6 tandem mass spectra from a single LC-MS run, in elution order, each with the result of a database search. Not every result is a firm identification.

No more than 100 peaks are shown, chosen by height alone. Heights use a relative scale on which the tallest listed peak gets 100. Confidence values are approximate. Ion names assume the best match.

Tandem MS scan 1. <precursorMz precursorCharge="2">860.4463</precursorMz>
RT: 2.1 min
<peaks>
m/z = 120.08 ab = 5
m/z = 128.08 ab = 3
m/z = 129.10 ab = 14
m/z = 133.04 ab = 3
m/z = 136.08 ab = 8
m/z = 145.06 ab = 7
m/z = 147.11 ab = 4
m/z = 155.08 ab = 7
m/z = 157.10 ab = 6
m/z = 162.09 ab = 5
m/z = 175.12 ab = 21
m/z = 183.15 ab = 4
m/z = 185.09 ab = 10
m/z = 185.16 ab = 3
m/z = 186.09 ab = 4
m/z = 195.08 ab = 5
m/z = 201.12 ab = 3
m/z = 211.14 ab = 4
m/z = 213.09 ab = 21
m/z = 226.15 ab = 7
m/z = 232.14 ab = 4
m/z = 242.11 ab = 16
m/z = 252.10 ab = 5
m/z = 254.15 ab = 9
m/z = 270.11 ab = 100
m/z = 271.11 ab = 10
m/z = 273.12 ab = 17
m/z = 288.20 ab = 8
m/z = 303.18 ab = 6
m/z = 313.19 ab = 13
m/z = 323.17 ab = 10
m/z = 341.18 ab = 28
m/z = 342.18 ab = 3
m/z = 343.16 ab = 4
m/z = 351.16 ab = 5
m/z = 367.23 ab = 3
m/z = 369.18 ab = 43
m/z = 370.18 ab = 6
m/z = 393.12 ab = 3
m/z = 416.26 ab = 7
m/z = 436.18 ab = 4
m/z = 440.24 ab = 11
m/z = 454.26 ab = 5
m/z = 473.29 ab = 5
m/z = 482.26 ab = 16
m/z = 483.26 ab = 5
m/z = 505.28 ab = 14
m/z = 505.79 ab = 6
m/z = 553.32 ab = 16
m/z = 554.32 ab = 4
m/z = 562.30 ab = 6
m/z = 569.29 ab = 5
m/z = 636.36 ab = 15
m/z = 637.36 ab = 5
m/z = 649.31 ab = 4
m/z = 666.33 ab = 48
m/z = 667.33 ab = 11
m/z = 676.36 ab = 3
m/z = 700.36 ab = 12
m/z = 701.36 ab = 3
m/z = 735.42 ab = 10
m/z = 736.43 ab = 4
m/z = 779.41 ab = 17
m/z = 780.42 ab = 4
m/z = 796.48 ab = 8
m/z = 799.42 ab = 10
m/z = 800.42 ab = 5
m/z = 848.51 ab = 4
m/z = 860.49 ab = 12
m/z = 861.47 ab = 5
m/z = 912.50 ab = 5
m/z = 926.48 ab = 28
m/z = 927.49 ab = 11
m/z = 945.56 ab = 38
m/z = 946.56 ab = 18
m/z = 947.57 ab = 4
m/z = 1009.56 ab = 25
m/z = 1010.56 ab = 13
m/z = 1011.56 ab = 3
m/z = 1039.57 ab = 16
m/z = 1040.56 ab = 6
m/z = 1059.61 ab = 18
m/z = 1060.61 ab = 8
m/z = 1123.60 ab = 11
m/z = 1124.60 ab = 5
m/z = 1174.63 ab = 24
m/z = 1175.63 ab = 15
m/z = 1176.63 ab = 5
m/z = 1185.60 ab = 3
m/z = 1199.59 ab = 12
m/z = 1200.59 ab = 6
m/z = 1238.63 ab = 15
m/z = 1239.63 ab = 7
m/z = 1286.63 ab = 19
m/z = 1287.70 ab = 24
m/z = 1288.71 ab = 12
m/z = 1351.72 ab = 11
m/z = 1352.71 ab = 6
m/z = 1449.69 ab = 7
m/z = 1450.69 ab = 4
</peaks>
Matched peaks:
175.12 y1 +R
288.20 y2 +L
416.26 y3 +Q
553.32 y4 +H
700.36 y5 +M[Oxidation]
799.42 y6 +V
912.50 y7 +L
1009.56 y8 +P
505.28 y8^2
1123.60 y9 +N
562.30 y9^2
1238.63 y10 +D
1351.72 y11 +I
676.36 y11^2
213.09 b2 +[Formyl]-SP
270.11 b3 +G
369.18 b4 +V
482.26 b5 +I
636.36 y5-CH4SO
735.42 y6-CH4SO
848.51 y7-CH4SO
945.56 y8-CH4SO
473.29 y8-CH4SO^2
1059.61 y9-CH4SO
1174.63 y10-CH4SO
195.08 b2-H2O
252.10 b3-H2O
351.16 b4-H2O
185.09 a2
242.11 a3
341.18 a4
454.26 a5
129.10 int. GV-CO
155.08 int. PG
157.10 int. GV
183.15 int. PL-CO
211.14 int. PL
254.15 int. PGV
343.16 int. IDN
367.23 int. PGVI
271.11 b3 M+1
342.18 a4 M+1
370.18 b4 M+1
483.26 b5 M+1
505.79 y8^2 M+1
554.32 y4 M+1
637.36 y5-CH4SO M+1
701.36 y5 M+1
736.43 y6-CH4SO M+1
800.42 y6 M+1
946.56 y8-CH4SO M+1
947.57 y8-CH4SO M+2
1010.56 y8 M+1
1011.56 y8 M+2
1060.61 y9-CH4SO M+1
1124.60 y9 M+1
1175.63 y10-CH4SO M+1
1239.63 y10 M+1
Candidates, best first:
* [Formyl]-SPGVIDNPLVM[Oxidation]HQLR (favoured)
* S[Formyl]PGVIDNPLVM[Oxidation]HQLR (outside chance)

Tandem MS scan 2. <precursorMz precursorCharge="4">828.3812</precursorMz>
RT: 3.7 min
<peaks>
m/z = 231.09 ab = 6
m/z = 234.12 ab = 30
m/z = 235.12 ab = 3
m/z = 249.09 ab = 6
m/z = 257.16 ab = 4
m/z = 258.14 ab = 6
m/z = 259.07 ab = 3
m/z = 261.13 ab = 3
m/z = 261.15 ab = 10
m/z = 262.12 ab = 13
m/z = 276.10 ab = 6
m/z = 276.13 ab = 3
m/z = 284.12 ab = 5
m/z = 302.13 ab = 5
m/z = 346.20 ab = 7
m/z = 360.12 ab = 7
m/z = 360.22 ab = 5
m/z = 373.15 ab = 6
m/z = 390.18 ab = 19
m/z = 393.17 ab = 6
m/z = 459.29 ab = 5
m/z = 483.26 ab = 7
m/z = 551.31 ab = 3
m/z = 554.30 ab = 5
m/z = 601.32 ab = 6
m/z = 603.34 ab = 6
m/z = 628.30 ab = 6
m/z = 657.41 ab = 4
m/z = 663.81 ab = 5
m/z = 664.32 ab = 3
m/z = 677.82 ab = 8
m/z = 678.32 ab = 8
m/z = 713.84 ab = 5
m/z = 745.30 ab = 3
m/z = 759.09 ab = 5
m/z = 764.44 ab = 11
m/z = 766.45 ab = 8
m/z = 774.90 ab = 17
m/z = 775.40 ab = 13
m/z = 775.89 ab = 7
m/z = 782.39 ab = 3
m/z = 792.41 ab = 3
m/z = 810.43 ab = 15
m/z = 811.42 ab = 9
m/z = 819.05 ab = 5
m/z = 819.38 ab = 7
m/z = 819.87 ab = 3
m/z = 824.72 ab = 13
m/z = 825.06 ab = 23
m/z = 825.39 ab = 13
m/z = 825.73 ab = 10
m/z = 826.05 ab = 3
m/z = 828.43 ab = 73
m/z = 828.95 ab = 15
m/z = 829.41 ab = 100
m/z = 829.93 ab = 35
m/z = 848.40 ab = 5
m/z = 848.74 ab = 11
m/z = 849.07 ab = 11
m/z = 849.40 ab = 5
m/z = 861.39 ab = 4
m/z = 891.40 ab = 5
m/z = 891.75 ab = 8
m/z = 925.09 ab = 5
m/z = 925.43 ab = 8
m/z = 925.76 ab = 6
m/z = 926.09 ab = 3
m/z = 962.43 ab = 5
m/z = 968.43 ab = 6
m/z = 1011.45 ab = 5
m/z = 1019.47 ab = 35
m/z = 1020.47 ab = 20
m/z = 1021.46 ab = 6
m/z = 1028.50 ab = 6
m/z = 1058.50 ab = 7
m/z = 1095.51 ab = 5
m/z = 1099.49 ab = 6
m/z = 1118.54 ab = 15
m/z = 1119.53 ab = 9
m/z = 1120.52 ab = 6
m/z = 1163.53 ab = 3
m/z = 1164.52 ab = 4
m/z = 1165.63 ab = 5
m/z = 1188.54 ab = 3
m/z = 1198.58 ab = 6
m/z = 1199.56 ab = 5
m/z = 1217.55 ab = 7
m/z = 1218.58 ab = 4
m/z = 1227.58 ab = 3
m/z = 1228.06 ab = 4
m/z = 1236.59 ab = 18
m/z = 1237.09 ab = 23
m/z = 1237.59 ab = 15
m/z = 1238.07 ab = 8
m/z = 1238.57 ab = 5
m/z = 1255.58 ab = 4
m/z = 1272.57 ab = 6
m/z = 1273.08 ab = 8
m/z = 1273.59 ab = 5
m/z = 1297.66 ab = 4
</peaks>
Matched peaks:
346.20 y3 +AQK
483.26 y4 +H
554.30 y5 +A
861.39 y7 +C[Carbamidomethyl]F
962.43 y8 +T
1019.47 y9 +G
1118.54 y10 +V
1255.58 y11 +H
628.30 y11^2
1236.59 y22^2
824.72 y22^3
848.40 y23^3 +A
891.40 y24^3 +E
925.09 y25^3 +T
262.12 b2 +NF
390.18 b3 +Q
257.16 y2-H2O
258.14 y2-NH3
1227.58 y22-H2O^2
1228.06 y22-NH3^2
373.15 b3-NH3
234.12 a2
284.12 int. PAD
302.13 int. TEA
235.12 a2 M+1
825.06 y22^3 M+1
825.39 y22^3 M+2
825.73 y22^3 M+3
848.74 y23^3 M+1
849.07 y23^3 M+2
849.40 y23^3 M+3
925.43 y25^3 M+1
925.76 y25^3 M+2
926.09 y25^3 M+3
1020.47 y9 M+1
1119.53 y10 M+1
1237.09 y22^2 M+1
1237.59 y22^2 M+2
Candidates, best first:
* NFQM[Oxidation]TEAPADLERPTSSYHVGTC[Carbamidomethyl]FAHAQK selected as M+1 (probable)
Calculated monoisotopic mass: 3308.4979 Da | Explained intensity: 41% | Stretches of unproven order: N1-F2, P8-Y18, C23-F24, A27-K29

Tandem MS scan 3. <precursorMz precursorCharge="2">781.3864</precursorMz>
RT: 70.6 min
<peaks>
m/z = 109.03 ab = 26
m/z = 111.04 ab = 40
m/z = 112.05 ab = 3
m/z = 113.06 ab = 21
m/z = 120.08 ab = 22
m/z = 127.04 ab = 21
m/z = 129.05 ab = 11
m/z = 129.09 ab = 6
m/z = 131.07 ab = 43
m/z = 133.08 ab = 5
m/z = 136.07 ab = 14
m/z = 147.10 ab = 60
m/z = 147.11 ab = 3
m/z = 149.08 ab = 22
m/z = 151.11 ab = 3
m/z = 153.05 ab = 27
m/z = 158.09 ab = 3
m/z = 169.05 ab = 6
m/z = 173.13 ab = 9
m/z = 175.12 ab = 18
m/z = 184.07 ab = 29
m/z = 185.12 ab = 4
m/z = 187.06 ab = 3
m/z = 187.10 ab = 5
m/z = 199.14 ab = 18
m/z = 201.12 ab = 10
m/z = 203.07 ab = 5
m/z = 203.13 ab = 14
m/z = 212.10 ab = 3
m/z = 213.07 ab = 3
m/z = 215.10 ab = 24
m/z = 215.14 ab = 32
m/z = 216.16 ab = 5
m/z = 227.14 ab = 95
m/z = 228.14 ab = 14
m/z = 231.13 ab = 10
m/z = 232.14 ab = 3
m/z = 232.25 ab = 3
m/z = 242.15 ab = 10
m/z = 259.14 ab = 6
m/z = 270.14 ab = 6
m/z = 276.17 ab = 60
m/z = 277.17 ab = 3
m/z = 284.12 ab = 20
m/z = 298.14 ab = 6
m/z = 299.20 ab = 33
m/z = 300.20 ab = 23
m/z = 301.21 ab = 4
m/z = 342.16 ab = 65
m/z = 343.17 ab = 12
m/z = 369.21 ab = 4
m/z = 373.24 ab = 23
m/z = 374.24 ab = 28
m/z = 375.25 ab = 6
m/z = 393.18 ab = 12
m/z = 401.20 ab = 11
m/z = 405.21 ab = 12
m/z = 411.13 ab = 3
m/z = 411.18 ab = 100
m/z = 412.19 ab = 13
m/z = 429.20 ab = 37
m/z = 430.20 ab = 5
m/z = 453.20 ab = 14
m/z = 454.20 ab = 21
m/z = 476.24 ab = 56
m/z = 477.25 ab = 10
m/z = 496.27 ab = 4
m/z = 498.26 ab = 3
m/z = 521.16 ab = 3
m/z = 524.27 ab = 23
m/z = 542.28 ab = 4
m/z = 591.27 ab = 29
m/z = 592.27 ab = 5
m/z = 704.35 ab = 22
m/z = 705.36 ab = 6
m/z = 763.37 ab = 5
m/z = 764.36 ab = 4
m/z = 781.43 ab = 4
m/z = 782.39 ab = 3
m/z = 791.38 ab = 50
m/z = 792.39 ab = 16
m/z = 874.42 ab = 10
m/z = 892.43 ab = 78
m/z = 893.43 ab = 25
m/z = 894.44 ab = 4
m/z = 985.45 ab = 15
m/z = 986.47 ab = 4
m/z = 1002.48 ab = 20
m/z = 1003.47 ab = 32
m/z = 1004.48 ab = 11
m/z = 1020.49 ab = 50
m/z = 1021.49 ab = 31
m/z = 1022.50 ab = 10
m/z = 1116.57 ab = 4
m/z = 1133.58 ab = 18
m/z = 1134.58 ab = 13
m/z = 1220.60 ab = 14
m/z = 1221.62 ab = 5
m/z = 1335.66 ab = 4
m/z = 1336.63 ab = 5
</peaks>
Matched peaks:
175.12 y1 +R
276.17 y2 +T
405.21 y3 +E
476.24 y4 +A
591.27 y5 +D
704.35 y6 +L
791.38 y7 +S
892.43 y8 +T
1020.49 y9 +Q
1133.58 y10 +L
1220.60 y11 +S
227.14 b2 +[Formyl]-VV
342.16 b3 +D
429.20 b4 +S
542.28 b5 +L
158.09 y1-NH3
259.14 y2-NH3
874.42 y8-H2O
1002.48 y9-H2O
1003.47 y9-NH3
411.18 b4-H2O
524.27 b5-H2O
199.14 a2
401.20 a4
173.13 int. SL-CO
201.12 int. SL
203.07 int. DS
215.10 int. VD
242.15 int. LQ
228.14 b2 M+1
343.17 b3 M+1
412.19 b4-H2O M+1
430.20 b4 M+1
477.25 y4 M+1
592.27 y5 M+1
792.39 y7 M+1
893.43 y8 M+1
1004.48 y9-NH3 M+1
1021.49 y9 M+1
1022.50 y9 M+2
1134.58 y10 M+1
Candidates, best first:
* [Formyl]-VVDSLQTSLDAETR (probable)
Calculated monoisotopic mass: 1560.7631 Da | Explained intensity: 59% | Stretches of unproven order: V1-V2

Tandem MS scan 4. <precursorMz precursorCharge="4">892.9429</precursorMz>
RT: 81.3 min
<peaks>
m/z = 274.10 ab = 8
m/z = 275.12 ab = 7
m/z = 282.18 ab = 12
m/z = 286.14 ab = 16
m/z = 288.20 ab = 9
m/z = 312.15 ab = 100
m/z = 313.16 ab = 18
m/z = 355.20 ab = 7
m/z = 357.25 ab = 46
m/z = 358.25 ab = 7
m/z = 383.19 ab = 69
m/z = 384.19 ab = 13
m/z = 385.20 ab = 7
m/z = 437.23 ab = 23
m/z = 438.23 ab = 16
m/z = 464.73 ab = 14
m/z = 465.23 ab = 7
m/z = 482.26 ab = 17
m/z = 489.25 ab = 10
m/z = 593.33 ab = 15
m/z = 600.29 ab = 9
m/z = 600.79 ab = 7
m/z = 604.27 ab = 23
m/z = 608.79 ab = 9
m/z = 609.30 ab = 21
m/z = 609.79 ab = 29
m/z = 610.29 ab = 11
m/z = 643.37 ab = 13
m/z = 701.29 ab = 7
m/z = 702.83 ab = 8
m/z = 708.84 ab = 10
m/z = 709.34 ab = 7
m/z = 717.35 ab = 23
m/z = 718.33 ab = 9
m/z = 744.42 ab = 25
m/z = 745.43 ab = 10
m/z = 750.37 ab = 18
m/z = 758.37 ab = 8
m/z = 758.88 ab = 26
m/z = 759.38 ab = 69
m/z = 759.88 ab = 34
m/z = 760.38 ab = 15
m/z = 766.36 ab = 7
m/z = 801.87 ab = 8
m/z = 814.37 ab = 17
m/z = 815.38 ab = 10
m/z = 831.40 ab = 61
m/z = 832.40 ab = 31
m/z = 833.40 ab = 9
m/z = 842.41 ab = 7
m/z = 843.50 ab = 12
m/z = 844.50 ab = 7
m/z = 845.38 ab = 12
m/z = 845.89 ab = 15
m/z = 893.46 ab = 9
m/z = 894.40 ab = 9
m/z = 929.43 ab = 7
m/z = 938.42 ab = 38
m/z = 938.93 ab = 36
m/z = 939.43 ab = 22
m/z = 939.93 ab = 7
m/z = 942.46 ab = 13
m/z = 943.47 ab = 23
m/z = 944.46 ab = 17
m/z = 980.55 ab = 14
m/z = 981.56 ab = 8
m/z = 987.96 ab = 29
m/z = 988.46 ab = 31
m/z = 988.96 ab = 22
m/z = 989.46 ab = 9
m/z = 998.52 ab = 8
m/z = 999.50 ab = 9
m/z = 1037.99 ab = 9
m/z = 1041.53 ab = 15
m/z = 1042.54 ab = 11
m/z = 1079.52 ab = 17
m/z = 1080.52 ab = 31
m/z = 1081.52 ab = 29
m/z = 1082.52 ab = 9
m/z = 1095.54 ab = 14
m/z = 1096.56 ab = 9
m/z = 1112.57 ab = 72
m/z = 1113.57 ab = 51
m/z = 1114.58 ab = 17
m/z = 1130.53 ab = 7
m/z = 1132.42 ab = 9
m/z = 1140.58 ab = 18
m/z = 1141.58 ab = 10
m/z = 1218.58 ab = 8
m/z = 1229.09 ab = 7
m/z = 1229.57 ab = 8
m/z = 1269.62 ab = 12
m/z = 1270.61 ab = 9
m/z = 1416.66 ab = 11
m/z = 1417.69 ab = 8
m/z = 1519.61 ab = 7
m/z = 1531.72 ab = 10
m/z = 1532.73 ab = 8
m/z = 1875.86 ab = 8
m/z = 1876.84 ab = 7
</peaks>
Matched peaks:
357.25 y3 +PIK
643.37 y6 +GTQ
744.42 y7 +T
980.55 y9 +HV
1140.58 y10 +C[Carbamidomethyl]
1269.62 y11 +E
1416.66 y12 +F
708.84 y12^2
1531.72 y13 +D
766.36 y13^2
801.87 y14^2 +A
845.38 y15^2 +S
1875.86 y17 +GE
938.42 y17^2
987.96 y18^2 +V
1130.53 y21^2 +DAV
831.40 b7
1041.53 b9 +PL
1112.57 b10 +A
482.26 y9-NH3^2
929.43 y17-H2O^2
701.29 b6-NH3
814.37 b7-NH3
1095.54 b10-NH3
274.10 int. GES
282.18 int. PLA
286.14 int. VDA
312.15 int. PVD
383.19 int. APVD
385.20 int. VDAV
489.25 int. PPFF
593.33 int. PLAPVD
604.27 int. PPFFD
717.35 int. PPFFDI
313.16 int. PVD M+1
358.25 y3 M+1
384.19 int. APVD M+1
709.34 y12^2 M+1
745.43 y7 M+1
815.38 b7-NH3 M+1
832.40 b7 M+1
833.40 b7 M+2
938.93 y17^2 M+1
939.43 y17^2 M+2
939.93 y17^2 M+3
981.56 y9 M+1
988.46 y18^2 M+1
988.96 y18^2 M+2
989.46 y18^2 M+3
1042.54 b9 M+1
1113.57 b10 M+1
1114.58 b10 M+2
1141.58 y10 M+1
1532.73 y13 M+1
Candidates, best first:
* NPPFFDIPLAPVDAVVGESADFEC[Carbamidomethyl]HVTGTQPIK selected as M+1 (secure)
Calculated monoisotopic mass: 3566.7392 Da | Explained intensity: 63% | Stretches of unproven order: N1-I7, P8-L9, P11-V12, D13-V15, G17-E18, H25-V26, G28-Q30, P31-K33

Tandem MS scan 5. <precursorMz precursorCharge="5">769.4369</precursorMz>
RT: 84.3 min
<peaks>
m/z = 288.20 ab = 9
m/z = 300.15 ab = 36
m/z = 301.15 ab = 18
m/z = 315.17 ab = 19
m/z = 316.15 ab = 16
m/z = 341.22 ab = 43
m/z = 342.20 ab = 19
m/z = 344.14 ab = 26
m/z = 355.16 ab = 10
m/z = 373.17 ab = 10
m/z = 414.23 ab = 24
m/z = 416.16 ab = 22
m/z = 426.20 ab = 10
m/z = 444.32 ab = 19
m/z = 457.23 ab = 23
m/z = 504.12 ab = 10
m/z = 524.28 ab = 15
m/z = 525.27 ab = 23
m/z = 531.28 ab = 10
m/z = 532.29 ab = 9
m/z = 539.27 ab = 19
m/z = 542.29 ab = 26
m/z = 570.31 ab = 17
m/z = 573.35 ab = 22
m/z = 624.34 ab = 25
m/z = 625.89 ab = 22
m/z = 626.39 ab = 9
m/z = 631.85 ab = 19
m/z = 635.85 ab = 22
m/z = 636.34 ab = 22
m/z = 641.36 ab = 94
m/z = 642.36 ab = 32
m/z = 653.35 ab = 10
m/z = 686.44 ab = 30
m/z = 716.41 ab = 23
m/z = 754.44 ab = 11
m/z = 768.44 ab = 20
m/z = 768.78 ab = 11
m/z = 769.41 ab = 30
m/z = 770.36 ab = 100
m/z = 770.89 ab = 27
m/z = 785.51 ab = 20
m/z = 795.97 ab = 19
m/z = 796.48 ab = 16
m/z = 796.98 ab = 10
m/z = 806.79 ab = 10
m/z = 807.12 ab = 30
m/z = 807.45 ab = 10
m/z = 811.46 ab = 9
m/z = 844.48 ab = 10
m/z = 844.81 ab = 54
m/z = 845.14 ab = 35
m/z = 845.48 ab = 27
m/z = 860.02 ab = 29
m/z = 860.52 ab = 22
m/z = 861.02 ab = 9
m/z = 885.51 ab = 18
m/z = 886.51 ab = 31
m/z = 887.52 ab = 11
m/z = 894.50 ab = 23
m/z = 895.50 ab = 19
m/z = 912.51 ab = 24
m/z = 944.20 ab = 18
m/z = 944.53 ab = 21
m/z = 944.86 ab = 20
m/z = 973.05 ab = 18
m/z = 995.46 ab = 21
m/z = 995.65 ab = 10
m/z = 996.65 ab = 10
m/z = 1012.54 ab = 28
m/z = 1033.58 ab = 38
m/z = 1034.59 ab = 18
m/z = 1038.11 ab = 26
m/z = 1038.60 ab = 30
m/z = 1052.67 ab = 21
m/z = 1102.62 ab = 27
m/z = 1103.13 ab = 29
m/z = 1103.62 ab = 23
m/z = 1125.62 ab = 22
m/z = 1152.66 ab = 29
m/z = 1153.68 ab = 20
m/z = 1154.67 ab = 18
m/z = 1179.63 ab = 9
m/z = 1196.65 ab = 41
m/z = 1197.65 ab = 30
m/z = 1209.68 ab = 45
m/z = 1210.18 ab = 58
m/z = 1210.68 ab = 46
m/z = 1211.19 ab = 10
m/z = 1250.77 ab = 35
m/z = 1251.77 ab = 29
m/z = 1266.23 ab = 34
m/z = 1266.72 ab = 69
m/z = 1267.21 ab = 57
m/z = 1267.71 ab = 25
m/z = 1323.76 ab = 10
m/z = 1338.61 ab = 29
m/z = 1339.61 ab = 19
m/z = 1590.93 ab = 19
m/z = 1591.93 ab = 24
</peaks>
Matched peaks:
444.32 y4
573.35 y5 +E
686.44 y6 +I
785.51 y7 +V
995.65 y9 +PI
1052.67 y10 +G
1250.77 y12 +PT
625.89 y12^2
1590.93 y15 +PDK
795.97 y15^2
860.02 y16^2 +K
1038.11 y19^2 +IQD
1102.62 y20^2 +E
1209.68 y22^2 +DV
806.79 y22^3
1266.23 y23^2 +L
844.48 y23^3
944.20 y26^3 +DAI
341.22 b3 +VQL
542.29 b5 +SN
641.36 b6 +V
754.44 b7 +L
811.46 b8 +G
912.51 b9 +T
973.05 y18-NH3^2
1591.93 y30-H2O^2
524.28 b5-H2O
525.27 b5-NH3
624.34 b6-NH3
894.50 b9-H2O
1179.63 b12-H2O
300.15 int. DAI
301.15 int. SNV
315.17 int. LSN
316.15 int. TVD
342.20 int. ILD
344.14 int. DVE
373.17 int. GTVD
414.23 int. LSNV
457.23 int. LDVE
626.39 y12^2 M+1
642.36 b6 M+1
807.12 y22^3 M+1
844.81 y23^3 M+1
845.14 y23^3 M+2
845.48 y23^3 M+3
860.52 y16^2 M+1
861.02 y16^2 M+2
944.53 y26^3 M+1
944.86 y26^3 M+2
996.65 y9 M+1
1038.60 y19^2 M+1
1103.13 y20^2 M+1
1103.62 y20^2 M+2
1210.18 y22^2 M+1
1210.68 y22^2 M+2
1211.19 y22^2 M+3
1251.77 y12 M+1
1266.72 y23^2 M+1
Candidates, best first:
* VQLSNVLGTVDAILDVEIQDKPDKPTGPIVIEALLK selected as M+2 (secure)
Calculated monoisotopic mass: 3840.1500 Da | Explained intensity: 62% | Stretches of unproven order: V1-L3, S4-N5, D11-I13, D15-V16, I18-D20, P22-K24, P25-T26, P28-I29, A33-K36

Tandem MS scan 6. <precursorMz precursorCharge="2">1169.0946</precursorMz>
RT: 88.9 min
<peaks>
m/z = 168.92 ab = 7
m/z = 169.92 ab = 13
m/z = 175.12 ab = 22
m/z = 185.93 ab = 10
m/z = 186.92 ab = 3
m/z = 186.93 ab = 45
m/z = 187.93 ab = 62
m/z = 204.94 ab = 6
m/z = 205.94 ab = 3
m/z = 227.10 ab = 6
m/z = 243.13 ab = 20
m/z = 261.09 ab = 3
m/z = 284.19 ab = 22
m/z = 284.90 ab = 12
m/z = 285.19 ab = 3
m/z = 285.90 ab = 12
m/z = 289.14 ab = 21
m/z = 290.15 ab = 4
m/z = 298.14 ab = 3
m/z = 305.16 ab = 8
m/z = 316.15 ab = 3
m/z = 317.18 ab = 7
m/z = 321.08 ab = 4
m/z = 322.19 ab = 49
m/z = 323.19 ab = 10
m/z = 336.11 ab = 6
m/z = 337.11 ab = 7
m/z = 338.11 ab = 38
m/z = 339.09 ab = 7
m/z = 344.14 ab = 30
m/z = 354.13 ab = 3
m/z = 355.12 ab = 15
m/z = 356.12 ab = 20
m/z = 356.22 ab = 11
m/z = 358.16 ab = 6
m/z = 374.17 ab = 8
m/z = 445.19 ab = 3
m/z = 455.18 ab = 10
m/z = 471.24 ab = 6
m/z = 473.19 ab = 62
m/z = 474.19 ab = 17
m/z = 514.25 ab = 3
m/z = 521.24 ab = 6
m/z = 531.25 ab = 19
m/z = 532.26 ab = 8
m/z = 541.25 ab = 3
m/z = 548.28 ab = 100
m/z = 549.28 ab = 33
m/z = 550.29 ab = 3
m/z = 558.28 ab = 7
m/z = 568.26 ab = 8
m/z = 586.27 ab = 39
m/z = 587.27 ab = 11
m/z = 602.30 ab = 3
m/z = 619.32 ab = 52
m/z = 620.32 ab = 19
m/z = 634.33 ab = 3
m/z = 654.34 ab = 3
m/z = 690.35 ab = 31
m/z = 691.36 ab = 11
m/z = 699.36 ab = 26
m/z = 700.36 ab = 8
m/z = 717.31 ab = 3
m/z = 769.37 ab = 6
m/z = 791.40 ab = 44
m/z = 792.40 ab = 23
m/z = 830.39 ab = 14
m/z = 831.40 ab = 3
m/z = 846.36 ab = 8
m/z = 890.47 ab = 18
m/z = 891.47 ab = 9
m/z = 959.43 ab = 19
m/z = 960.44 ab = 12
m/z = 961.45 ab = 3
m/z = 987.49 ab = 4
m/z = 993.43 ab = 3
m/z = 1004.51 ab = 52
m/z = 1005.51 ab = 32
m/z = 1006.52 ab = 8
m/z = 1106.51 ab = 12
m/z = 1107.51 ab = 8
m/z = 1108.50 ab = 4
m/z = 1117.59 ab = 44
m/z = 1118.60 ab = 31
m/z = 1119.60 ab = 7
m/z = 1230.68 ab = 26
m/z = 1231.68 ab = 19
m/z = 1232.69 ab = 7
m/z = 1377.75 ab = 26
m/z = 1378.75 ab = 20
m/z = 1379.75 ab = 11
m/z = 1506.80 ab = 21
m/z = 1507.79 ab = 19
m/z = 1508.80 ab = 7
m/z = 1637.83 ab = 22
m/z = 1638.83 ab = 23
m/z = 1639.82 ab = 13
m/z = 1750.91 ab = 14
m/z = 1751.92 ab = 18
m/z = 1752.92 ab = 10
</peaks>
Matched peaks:
175.12 y1 +R
322.19 y2 +F
548.28 y4 +PE
619.32 y5 +A
690.35 y6 +A
791.40 y7 +T
890.47 y8 +V
1004.51 y9 +N
1117.59 y10 +L
1230.68 y11 +L
1377.75 y12 +F
1506.80 y13 +E
1637.83 y14 +M
1750.91 y15 +L
344.14 b3 +DDI
473.19 b4 +E
586.27 b5 +I
699.36 b6 +L
830.39 b7 +M
959.43 b8 +E
1106.51 b9 +F
305.16 y2-NH3
531.25 y4-NH3
987.49 y9-NH3
455.18 b4-H2O
568.26 b5-H2O
316.15 a3
445.19 a4
558.28 a5
227.10 int. PE
243.13 int. IE
261.09 int. ME
298.14 int. APE
356.22 int. IEI
358.16 int. DIE
374.17 int. LME
471.24 int. DIEI
521.24 int. LMEF
323.19 y2 M+1
474.19 b4 M+1
532.26 y4-NH3 M+1
549.28 y4 M+1
550.29 y4 M+2
587.27 b5 M+1
620.32 y5 M+1
691.36 y6 M+1
700.36 b6 M+1
792.40 y7 M+1
891.47 y8 M+1
960.44 b8 M+1
961.45 b8 M+2
1005.51 y9 M+1
1006.52 y9 M+2
1107.51 b9 M+1
1118.60 y10 M+1
1119.60 y10 M+2
1231.68 y11 M+1
1232.69 y11 M+2
1378.75 y12 M+1
1379.75 y12 M+2
1507.79 y13 M+1
1508.80 y13 M+2
1638.83 y14 M+1
1639.82 y14 M+2
1751.92 y15 M+1
1752.92 y15 M+2
Candidates, best first:
* DDIEILMEFLLNVTAAPEFR selected as M+1 (secure)
Calculated monoisotopic mass: 2335.1770 Da | Explained intensity: 77% | Stretches of unproven order: D1-I3, P17-E18

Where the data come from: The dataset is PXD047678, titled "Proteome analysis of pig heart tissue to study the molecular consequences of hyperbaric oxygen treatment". Sample species: Sus scrofa domesticus. Conditions of this sample: material: heart tissue (left ventricle); treatment: control (normobaric ventilation); extract: Triton X-100 soluble supernatant. The digesting enzyme was trypsin. Data were collected with HCD fragmentation on Q Exactive.